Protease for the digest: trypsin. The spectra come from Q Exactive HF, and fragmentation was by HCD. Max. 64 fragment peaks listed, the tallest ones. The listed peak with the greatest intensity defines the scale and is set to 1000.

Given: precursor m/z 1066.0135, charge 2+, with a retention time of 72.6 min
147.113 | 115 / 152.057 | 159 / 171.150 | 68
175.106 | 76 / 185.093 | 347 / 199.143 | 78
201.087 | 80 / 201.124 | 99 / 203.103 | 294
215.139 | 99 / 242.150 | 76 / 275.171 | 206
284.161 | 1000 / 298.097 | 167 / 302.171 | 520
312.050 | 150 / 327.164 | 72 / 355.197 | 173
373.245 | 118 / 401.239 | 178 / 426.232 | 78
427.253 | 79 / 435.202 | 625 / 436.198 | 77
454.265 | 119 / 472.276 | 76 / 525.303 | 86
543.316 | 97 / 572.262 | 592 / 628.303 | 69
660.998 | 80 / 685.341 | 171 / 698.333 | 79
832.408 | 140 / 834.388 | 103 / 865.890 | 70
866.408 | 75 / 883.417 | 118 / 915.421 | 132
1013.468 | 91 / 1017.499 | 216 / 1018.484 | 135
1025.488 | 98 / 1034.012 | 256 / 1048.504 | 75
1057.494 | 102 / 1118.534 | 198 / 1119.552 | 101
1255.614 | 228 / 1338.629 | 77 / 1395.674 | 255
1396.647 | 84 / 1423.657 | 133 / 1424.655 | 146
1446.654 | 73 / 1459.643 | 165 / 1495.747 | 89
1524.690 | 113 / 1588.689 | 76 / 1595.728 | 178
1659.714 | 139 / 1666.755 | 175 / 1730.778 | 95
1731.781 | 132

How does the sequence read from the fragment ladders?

The neutral mass of the precursor (m/z 1066.0135, 2+) is 2130.012 Da.

Here is the y series, read from the C-terminus and starting from water plus a proton (19.018):
y1 147.113: +128.095 = K
y 275.171: +128.058 = a gap that could be Q, or A + G
y 435.202: +160.031 = C(+57.02)
y 572.262: +137.060 = H
y 685.341: +113.079 = L/I
y 832.408: +147.067 = F
y 1017.499: +185.091 = a gap that could be A + N, or G + Q
y 1118.534: +101.035 = T
y 1459.643: +341.109 = unidentified residues
y 1588.689: +129.046 = E
y 1659.714: +71.025 = A
End of the y ladder to MH+: 471.31 = unidentified residues

The b-ion series, read from the N-terminus, with a start of 1.007 (one proton):
b2 203.103: +202.096 = a gap that could be A + M, or T + T
b3 302.171: +99.068 = V
b4 401.239: +99.068 = V
b5 472.276: +71.037 = A
b6 543.316: +71.040 = A
b 1013.468: +470.152 = unidentified residues
b 1446.654: +433.186 = unidentified residues

The steps fix (202.096 Da)VVAAE(341.109 Da)T(185.091 Da)FLHC[Carbamidomethyl](128.058 Da)K, where a mass stands for residues that they leave open. Each L may be isoleucine.

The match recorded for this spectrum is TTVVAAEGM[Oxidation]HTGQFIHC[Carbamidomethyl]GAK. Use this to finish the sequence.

TT accounts for the 202.096 gap (calc. 202.095).
GM[Oxidation]H accounts for the 341.109 gap (calc. 341.116).
GQ accounts for the 185.091 gap (calc. 185.080).
GA accounts for the 128.058 gap (calc. 128.059).
The whole peptide comes to 2129.999 Da, against 2130.012 measured.

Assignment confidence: confident, 99%
Peak labels:
y(1) 147.113
y(3) 275.171
y(4) 435.202
y(5) 572.262
y(6) 685.341
y(7) 832.408
y(9) 1017.499
y(10) 1118.534
y(11) 1255.614
y(11)^2+ 628.303
y(13) 1459.643
y(14) 1588.689
y(15) 1659.714
y(16) 1730.778
y(16)^2+ 865.890
y(17)^2+ 915.421
b(2) 203.103
b(3) 302.171
b(4) 401.239
b(5) 472.276
b(6) 543.316
b(10) 1013.468
b(14) 1446.654
y(2)-17 201.124
y(12)-64 1338.629
y(14)-64 1524.690
y(15)-64 1595.728
b(2)-18 185.093
b(3)-18 284.161
b(5)-18 454.265
b(6)-18 525.303
b(15)-64 1495.747
a(2) 175.106
a(4) 373.245
prec-64^2+ 1034.012
prec-17^2+ 1057.494
int(VV-28) 171.150
int(VV) 199.143
int(AE) 201.087
int(VAA) 242.150
int(HC[Carbamidomethyl]) 298.097
y(16) 13C 1731.781